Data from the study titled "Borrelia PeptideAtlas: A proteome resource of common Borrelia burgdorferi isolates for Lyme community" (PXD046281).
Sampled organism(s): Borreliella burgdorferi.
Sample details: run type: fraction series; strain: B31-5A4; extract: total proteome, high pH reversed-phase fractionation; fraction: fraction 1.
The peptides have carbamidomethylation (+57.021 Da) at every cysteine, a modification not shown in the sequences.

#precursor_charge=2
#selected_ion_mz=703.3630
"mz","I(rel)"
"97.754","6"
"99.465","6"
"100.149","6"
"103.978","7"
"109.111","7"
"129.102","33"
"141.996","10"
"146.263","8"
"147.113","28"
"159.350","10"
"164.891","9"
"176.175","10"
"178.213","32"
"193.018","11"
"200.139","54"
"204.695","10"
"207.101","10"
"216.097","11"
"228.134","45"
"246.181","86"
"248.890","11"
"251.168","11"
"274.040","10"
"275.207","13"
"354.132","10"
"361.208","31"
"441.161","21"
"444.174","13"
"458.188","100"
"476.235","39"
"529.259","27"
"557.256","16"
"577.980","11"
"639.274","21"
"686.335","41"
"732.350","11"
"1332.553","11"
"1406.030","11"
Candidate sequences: not identified